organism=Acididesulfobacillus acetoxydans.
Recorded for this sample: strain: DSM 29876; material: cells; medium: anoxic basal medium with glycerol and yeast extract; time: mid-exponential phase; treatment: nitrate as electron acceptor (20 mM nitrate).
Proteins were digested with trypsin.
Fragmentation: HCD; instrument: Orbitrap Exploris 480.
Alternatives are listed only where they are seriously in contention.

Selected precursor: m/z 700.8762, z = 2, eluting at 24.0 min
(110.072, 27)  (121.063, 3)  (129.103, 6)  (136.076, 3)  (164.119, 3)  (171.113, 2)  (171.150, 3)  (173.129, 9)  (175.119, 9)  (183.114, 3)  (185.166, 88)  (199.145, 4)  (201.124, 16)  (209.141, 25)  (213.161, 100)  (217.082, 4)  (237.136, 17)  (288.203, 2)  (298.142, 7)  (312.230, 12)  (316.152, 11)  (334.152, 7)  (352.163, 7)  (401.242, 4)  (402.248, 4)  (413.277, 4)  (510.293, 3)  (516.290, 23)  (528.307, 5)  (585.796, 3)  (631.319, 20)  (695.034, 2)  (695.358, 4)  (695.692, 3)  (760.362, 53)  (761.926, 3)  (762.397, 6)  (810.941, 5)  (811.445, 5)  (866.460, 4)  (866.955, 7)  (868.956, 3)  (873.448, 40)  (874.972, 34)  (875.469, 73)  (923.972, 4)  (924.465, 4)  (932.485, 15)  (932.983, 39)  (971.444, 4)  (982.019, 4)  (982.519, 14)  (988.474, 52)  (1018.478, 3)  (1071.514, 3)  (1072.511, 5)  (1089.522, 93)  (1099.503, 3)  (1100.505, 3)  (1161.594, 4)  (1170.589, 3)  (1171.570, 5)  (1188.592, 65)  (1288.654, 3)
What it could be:
* LVVTDIEDNNLR, 0.99
Molecular formula: C59H101N17O22
Calculated mass: 1399.7307 Da
Share of listed intensity explained: 65%
Backbone bonds with an ion: 10 of 11
Protein: Glutamate/leucine/phenylalanine/valine dehydrogenase signature (DEACI_0616, A0A8S0X3C6)
Residues: 207-218
Peak identities: 171.150 [VV-CO internal], 173.129 [VT-CO internal], 175.119 [y1], 183.114 [VT-H2O internal], 185.166 [a2], 199.145 [VV internal], 201.124 [VT internal], 213.161 [b2], 217.082 [TD internal], 288.203 [y2], 298.142 [VTD-H2O internal], 312.230 [b3], 316.152 [VTD internal], 402.248 [y3], 413.277 [b4], 510.293 [b5-H2O], 516.290 [y4], 528.307 [b5], 585.796 [y10-H2O++], 631.319 [y5], 760.362 [y6], 873.448 [y7], 971.444 [y8-NH3], 988.474 [y8], 1071.514 [y9-H2O], 1089.522 [y9], 1170.589 [y10-H2O], 1171.570 [y10-NH3], 1188.592 [y10]